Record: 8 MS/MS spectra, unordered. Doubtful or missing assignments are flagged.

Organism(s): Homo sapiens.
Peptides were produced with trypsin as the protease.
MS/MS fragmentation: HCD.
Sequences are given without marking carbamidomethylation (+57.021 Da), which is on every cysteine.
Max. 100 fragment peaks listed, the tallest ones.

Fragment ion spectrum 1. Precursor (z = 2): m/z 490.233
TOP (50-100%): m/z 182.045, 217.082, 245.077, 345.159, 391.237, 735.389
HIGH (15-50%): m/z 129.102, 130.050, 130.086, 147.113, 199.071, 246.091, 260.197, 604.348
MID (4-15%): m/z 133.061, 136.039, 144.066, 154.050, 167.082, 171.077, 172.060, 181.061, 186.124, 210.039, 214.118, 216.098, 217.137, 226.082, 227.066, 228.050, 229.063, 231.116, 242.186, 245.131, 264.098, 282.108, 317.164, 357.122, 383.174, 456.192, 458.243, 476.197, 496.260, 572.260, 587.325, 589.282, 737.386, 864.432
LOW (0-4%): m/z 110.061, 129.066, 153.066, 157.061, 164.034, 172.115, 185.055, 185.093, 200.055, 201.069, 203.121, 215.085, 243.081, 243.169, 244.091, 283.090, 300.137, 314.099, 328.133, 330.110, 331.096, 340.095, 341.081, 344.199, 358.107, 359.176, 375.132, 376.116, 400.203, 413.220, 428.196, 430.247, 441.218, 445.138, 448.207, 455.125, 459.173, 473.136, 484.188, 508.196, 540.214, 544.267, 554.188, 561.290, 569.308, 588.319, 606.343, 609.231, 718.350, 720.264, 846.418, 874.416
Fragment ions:
| m/z | ion |
|---|---|
| 147.113 | y1 +K |
| 260.197 | y2 +L |
| 391.237 | y3 +M |
| 604.348 | y5 +NV |
| 735.389 | y6 +M |
| 864.432 | y7 +E |
| 245.077 | b2 +N[Deamidated]E |
| 376.116 | b3 +M |
| 720.264 | b6 +NVM |
| 129.102 | y1-H2O |
| 130.086 | y1-NH3 |
| 242.186 | y2-H2O |
| 243.169 | y2-NH3 |
| 587.325 | y5-NH3 |
| 846.418 | y7-H2O |
| 227.066 | b2-H2O |
| 228.050 | b2-NH3 |
| 358.107 | b3-H2O |
| 473.136 | b4-NH3 |
| 217.082 | a2 |
| 186.124 | internal NV-CO |
| 203.121 | internal VM-CO |
| 214.118 | internal NV |
| 217.137 | internal ML-CO |
| 231.116 | internal VM |
| 245.131 | internal ML |
| 246.091 | internal MN |
| 344.199 | internal VML |
| 345.159 | internal MNV |
| 357.122 | internal EMN-H2O |
| 375.132 | internal EMN |
| 458.243 | internal NVML |
| 476.197 | internal MNVM |
Sequence: N[Deamidated]EMNVMLK 0.99
Molecular formula: C40H70N10O14S2; Matched intensity: 69%; Cleavages seen: 6 of 7; Residues whose order the peaks leave open: N4-V5

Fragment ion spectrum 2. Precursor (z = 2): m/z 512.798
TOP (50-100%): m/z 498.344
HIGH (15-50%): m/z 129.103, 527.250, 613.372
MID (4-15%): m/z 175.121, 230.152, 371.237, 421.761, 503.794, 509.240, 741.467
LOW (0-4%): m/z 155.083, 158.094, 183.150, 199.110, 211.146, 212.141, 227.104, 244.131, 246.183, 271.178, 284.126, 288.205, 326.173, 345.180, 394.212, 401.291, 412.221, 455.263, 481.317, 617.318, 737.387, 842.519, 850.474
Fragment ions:
| m/z | ion |
|---|---|
| 175.121 | y1 +R |
| 288.205 | y2 +L |
| 401.291 | y3 +L |
| 498.344 | y4 +P |
| 613.372 | y5 +D |
| 741.467 | y6 +K |
| 371.237 | y6++ |
| 842.519 | y7 +T |
| 421.761 | y7++ |
| 284.126 | b3 +[Gln->pyro-Glu]-QAT |
| 412.221 | b4 +K |
| 527.250 | b5 +D |
| 737.387 | b7 +PL |
| 850.474 | b8 +L |
| 158.094 | y1-NH3 |
| 271.178 | y2-NH3 |
| 481.317 | y4-NH3 |
| 394.212 | b4-H2O |
| 509.240 | b5-H2O |
| 155.083 | a2 |
| 503.794 | precursor-H2O++ |
| 183.150 | internal PL-CO |
| 211.146 | internal PL |
| 212.141 | internal TK-H2O |
| 230.152 | internal TK |
| 244.131 | internal KD |
| 326.173 | internal DPL |
| 345.180 | internal TKD |
Sequence: [Gln->pyro-Glu]-QATKDPLLR 0.99
Molecular formula: C45H77N13O14; Matched intensity: 87%; Cleavages seen: 7 of 8; Residues whose order the peaks leave open: Q1-A2

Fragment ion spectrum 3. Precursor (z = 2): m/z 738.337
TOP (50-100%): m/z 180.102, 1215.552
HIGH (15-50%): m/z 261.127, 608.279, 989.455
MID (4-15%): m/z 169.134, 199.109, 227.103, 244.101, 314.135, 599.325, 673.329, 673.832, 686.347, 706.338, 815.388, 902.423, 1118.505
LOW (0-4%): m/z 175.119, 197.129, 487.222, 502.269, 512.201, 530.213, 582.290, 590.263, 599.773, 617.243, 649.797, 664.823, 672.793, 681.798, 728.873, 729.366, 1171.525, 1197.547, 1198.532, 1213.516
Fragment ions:
| m/z | ion |
|---|---|
| 175.119 | y1 +R |
| 686.347 | y6 |
| 815.388 | y7 +E |
| 902.423 | y8 +S |
| 989.455 | y9 +S |
| 1118.505 | y10 +E |
| 1215.552 | y11 +P |
| 608.279 | y11++ |
| 681.798 | y12++ +M[Oxidation] |
| 261.127 | b2 +IM[Oxidation] |
| 487.222 | b4 +PE |
| 582.290 | y5-NH3 |
| 1197.547 | y11-H2O |
| 1198.532 | y11-NH3 |
| 649.797 | y12-CH4SO++ |
| 672.793 | y12-H2O++ |
| 197.129 | b2-CH4SO |
| 706.338 | precursor-CH4SO++ |
| 199.109 | internal PT |
| 227.103 | internal PE |
| 314.135 | internal PES |
| 530.213 | internal PESSE |
| 617.243 | internal PESSES |
Sequence: IM[Oxidation]PESSESPPTER 0.99
Molecular formula: C60H98N16O25S; Matched intensity: 71%; Cleavages seen: 8 of 12; Residues whose order the peaks leave open: S8-E12

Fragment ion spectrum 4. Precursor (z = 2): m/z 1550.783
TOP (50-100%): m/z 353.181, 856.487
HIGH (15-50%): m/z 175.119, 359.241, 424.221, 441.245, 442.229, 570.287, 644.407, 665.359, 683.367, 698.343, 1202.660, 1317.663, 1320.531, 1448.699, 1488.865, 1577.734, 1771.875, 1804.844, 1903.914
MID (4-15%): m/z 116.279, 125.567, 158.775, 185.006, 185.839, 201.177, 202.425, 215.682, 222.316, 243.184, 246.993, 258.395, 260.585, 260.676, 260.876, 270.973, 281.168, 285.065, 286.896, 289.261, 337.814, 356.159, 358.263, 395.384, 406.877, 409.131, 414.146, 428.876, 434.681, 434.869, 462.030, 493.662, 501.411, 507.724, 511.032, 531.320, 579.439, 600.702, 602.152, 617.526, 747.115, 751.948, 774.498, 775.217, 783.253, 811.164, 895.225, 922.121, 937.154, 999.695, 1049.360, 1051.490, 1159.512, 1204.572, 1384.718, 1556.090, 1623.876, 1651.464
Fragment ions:
| m/z | ion |
|---|---|
| 175.119 | y1 +R |
| 359.241 | y3 +AL |
| 531.320 | y5 +TA |
| 644.407 | y6 +L |
| 856.487 | y8 +PD |
| 1202.660 | y11 +MSK |
| 1317.663 | y12 +D |
| 1448.699 | y13 +M |
| 442.229 | b4 |
| 570.287 | b5 +Q |
| 683.367 | b6 +L |
| 353.181 | b3-H2O |
| 424.221 | b4-H2O |
| 665.359 | b6-H2O |
| 1051.490 | b9-NH3 |
| 441.245 | internal LQAQ |
Sequence: ELQAQLQEQQVQVEMDMSKPDLTAALR picked at isotope +1 0.90
Molecular formula: C130H219N37O46S2; Matched intensity: 39%; Cleavages seen: 11 of 26; Residues whose order the peaks leave open: E1-A4, Q7-E14, M17-K19, P20-D21, T23-A24, A25-L26

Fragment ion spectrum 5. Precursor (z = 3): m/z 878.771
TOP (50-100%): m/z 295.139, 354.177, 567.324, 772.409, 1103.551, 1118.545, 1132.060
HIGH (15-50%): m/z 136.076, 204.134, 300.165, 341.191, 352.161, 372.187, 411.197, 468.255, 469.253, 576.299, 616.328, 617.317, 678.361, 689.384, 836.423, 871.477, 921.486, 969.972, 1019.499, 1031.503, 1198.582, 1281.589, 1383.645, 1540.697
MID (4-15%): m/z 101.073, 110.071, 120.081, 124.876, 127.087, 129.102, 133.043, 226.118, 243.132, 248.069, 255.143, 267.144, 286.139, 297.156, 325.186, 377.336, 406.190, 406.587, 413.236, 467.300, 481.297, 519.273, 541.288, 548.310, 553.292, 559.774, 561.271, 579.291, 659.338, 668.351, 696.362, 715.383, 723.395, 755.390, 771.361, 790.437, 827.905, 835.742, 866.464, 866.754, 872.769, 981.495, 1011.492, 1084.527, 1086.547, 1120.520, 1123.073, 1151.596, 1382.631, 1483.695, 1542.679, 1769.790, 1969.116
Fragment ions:
| m/z | ion |
|---|---|
| 204.134 | y2 +GK |
| 341.191 | y3 +H |
| 469.253 | y4 +Q |
| 616.328 | y5 +F |
| 715.383 | y6 +V |
| 772.409 | y7 +G |
| 871.477 | y8 +V |
| 1031.503 | y9 +C |
| 1118.545 | y10 +S |
| 559.774 | y10++ |
| 1281.589 | y11 +Y |
| 1382.631 | y12 +T |
| 1483.695 | y13 +T |
| 1540.697 | y14 +G |
| 969.972 | y18++ |
| 981.495 | b10 |
| 1151.596 | b12 +LG |
| 129.102 | y1-H2O |
| 755.390 | y7-NH3 |
| 678.361 | b7-H2O |
| 668.351 | b14-H2O++ |
| 872.769 | precursor-H2O+++ |
| 226.118 | internal GPA |
| 286.139 | internal GID |
| 110.071 | Imm-H |
| 120.081 | Imm-F |
| 133.043 | Imm-C(cam) |
| 136.076 | Imm-Y |
Sequence: [Carbamyl]-SARGPAIGIDLGTTYSCVGVFQHGK 0.99
Molecular formula: C114H180N34O36S; Matched intensity: 42%; Cleavages seen: 15 of 24; Residues whose order the peaks leave open: S1-I7, G8-D10, G24-K25

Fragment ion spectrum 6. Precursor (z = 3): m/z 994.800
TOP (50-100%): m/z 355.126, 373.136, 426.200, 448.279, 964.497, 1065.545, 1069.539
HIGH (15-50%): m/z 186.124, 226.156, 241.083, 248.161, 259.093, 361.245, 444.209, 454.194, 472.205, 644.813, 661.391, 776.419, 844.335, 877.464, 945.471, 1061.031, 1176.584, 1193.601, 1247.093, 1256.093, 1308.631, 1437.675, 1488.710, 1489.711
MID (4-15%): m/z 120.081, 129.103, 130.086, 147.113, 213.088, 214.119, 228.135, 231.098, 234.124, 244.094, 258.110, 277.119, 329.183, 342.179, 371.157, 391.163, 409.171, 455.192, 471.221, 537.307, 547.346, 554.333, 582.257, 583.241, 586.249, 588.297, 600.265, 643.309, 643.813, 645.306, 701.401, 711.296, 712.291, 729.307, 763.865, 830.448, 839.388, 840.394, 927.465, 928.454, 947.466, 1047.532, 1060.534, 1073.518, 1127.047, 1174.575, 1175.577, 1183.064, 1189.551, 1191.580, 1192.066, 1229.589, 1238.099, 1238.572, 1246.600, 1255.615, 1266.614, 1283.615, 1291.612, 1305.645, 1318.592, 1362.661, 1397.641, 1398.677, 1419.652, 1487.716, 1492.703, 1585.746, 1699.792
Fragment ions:
| m/z | ion |
|---|---|
| 147.113 | y1 +K |
| 248.161 | y2 +T |
| 361.245 | y3 +I |
| 448.279 | y4 +S |
| 547.346 | y5 +V |
| 661.391 | y6 +N |
| 776.419 | y7 +D |
| 877.464 | y8 +T |
| 964.497 | y9 +S |
| 1065.545 | y10 +T |
| 1193.601 | y11 +Q |
| 1308.631 | y12 +D |
| 1437.675 | y13 +E |
| 1069.539 | y19++ |
| 1127.047 | y20++ +D |
| 1191.580 | y21++ +E |
| 259.093 | b2 +EE |
| 373.136 | b3 +N |
| 472.205 | b4 +V |
| 600.265 | b5 +Q |
| 729.307 | b6 +E |
| 844.335 | b7 +D |
| 1283.615 | b11 |
| 129.103 | y1-H2O |
| 130.086 | y1-NH3 |
| 947.466 | y9-NH3 |
| 1047.532 | y10-H2O |
| 1176.584 | y11-NH3 |
| 588.297 | y11-H2O++ |
| 1291.612 | y12-NH3 |
| 1419.652 | y13-H2O |
| 1060.534 | y19-H2O++ |
| 1061.031 | y19-NH3++ |
| 1183.064 | y21-NH3++ |
| 1246.600 | y22-H2O++ |
| 1247.093 | y22-NH3++ |
| 241.083 | b2-H2O |
| 355.126 | b3-H2O |
| 454.194 | b4-H2O |
| 582.257 | b5-H2O |
| 583.241 | b5-NH3 |
| 711.296 | b6-H2O |
| 763.865 | b13-H2O++ |
| 231.098 | a2 |
| 444.209 | a4 |
| 1255.615 | a11 |
| 186.124 | internal NV-CO |
| 213.088 | internal DP |
| 214.119 | internal NV |
| 226.156 | internal PK |
| 228.135 | internal VQ |
| 244.094 | internal EN |
| 258.110 | internal QE |
| 277.119 | internal FE |
| 329.183 | internal TLN |
| 342.179 | internal NVQ |
| 391.163 | internal NFE |
| 471.221 | internal ENVQ |
| 554.333 | internal PKTLN |
| 701.401 | internal PKTLNF |
| 120.081 | Imm-F |
Sequence: EENVQEDPKTLNFEDQTSTDNVSITK picked at isotope +1 0.60 or EENVQEDPKTLN[Deamidated]FEDQTSTDNVSITK 0.30

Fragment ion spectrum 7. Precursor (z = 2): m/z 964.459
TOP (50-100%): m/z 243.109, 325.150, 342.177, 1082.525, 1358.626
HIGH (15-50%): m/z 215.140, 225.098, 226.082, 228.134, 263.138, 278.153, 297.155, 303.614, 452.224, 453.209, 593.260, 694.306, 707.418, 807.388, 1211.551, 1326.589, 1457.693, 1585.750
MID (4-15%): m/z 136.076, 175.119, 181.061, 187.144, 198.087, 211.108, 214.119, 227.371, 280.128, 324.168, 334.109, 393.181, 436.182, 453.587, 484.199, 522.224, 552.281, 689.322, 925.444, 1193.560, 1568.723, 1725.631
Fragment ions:
| m/z | ion |
|---|---|
| 278.153 | y2 +MK |
| 393.181 | y3 +D |
| 522.224 | y4 +E |
| 593.260 | y5 +A |
| 694.306 | y6 +T |
| 807.388 | y7 +L |
| 1082.525 | y9 +FQ |
| 1211.551 | y10 +E |
| 1358.626 | y11 +F |
| 1457.693 | y12 +V |
| 1585.750 | y13 +Q |
| 243.109 | b2 +QN |
| 342.177 | b3 +V |
| 1193.560 | y10-H2O |
| 1568.723 | y13-NH3 |
| 225.098 | b2-H2O |
| 226.082 | b2-NH3 |
| 324.168 | b3-H2O |
| 325.150 | b3-NH3 |
| 452.224 | b4-H2O |
| 453.209 | b4-NH3 |
| 552.281 | b5-NH3 |
| 187.144 | internal LT-CO |
| 214.119 | internal NV |
| 215.140 | internal LT |
| 228.134 | internal VQ |
Sequence: QNVQVFEFQLTAEDMK picked at isotope +1 0.90
Molecular formula: C85H131N21O28S; Matched intensity: 74%; Cleavages seen: 12 of 15; Residues whose order the peaks leave open: Q1-N2, F8-Q9, M15-K16

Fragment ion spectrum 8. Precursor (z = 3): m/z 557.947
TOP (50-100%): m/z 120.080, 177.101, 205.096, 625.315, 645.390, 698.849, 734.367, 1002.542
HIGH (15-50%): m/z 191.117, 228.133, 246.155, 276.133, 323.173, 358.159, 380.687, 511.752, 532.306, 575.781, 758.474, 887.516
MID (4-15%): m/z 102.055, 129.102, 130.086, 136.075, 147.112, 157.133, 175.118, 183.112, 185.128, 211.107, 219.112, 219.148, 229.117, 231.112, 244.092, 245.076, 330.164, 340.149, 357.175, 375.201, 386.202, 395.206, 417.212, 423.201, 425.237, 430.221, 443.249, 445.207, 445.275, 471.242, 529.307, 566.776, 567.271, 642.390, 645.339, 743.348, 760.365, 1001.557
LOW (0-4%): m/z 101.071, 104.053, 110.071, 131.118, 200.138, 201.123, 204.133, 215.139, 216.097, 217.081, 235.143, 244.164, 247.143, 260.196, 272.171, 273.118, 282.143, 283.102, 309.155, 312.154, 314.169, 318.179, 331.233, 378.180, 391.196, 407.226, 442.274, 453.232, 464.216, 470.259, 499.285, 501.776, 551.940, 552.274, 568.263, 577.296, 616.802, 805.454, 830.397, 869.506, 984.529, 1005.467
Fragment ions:
| m/z | ion |
|---|---|
| 175.118 | y1 +R |
| 246.155 | y2 +A |
| 645.339 | y5 +ERN |
| 323.173 | y5++ |
| 760.365 | y6 +N[Deamidated] |
| 380.687 | y6++ |
| 430.221 | y7++ +V |
| 511.752 | y8++ +Y |
| 575.781 | y9++ +Q |
| 625.315 | y10++ +V |
| 698.849 | y11++ +F |
| 734.367 | y12++ +A |
| 205.096 | b2 +GF |
| 276.133 | b3 +A |
| 423.201 | b4 +F |
| 314.169 | y5-H2O++ |
| 1005.467 | y8-NH3 |
| 566.776 | y9-H2O++ |
| 567.271 | y9-NH3++ |
| 616.802 | y10-NH3++ |
| 177.101 | a2 |
| 395.206 | a4 |
| 551.940 | precursor-H2O+++ |
| 552.274 | precursor-NH3+++ |
| 191.117 | internal FA-CO |
| 200.138 | internal VQ-CO |
| 217.081 | internal N[Deamidated]E-CO |
| 219.112 | internal FA |
| 219.148 | internal FV-CO |
| 228.133 | internal VQ |
| 245.076 | internal N[Deamidated]E |
| 247.143 | internal FV |
| 318.179 | internal AFV |
| 375.201 | internal FVQ |
| 391.196 | internal VQY |
| 101.071 | Imm-Q |
| 102.055 | Imm-E |
| 120.080 | Imm-F |
| 136.075 | Imm-Y |
Sequence: GFAFVQYVN[Deamidated]ERNAR 0.95
Molecular formula: C75H110N22O22; Matched intensity: 60%; Cleavages seen: 10 of 13; Residues whose order the peaks leave open: G1-F2, E10-N12